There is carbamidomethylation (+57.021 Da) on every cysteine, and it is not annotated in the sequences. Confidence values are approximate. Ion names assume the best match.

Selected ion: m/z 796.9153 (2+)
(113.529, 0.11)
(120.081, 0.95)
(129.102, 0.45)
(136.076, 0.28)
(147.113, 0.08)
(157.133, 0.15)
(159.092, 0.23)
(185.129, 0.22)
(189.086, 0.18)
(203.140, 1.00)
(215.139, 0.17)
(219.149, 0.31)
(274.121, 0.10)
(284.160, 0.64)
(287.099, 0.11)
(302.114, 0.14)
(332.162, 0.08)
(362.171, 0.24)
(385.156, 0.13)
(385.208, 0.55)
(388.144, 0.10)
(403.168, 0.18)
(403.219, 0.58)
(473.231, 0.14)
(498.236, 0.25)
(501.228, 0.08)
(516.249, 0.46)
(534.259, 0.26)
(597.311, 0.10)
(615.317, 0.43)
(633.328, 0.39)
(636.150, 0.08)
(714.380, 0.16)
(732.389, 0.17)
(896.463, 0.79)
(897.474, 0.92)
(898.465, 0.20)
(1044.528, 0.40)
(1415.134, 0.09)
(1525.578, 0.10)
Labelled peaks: 203.140 [y2] | 189.086 [b2] | 403.219 [b4] | 534.259 [b5] | 633.328 [b6] | 732.389 [b7] | 185.129 [y2-H2O] | 284.160 [b3-H2O] | 385.208 [b4-H2O] | 516.249 [b5-H2O] | 615.317 [b6-H2O] | 714.380 [b7-H2O] | 215.139 [internal TI] | 287.099 [internal NDG] | 332.162 [internal TMV] | 388.144 [internal TNDG]
Candidates:
1. STITMVVTNDGISALA (confidence 0.90)
PTMs: none | Formula: C67H117N17O25S | Calculated monoisotopic mass: 1591.8127 Da | Precursor mass error: +2.1 ppm | Intensity explained: 46% | Cleavages seen: 6 of 15 | Protein: Transcriptional regulator, AsnC family (Modular protein) (NVIE_027120, A0A060HPC8) | Protein positions: 86-101 | Taxon: Nitrososphaera viennensis | Measured neutral mass: 1591.816 Da | Residues the ladder does not order: S1-T2, I3-T4, T8-A14, L15-A16

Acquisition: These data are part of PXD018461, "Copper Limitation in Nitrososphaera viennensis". Sample organism: Nitrososphaera viennensis EN76. Sample details: strain: EN76; material: cells; treatment: copper limitation (TETA chelator); time: 13 days; extract: TRIzol protein extract. Proteins were digested with trypsin. Spectrometer: Q Exactive Plus. These are deconvoluted peaks, so an ion of higher charge, the precursor included, can appear at its 1+ m/z.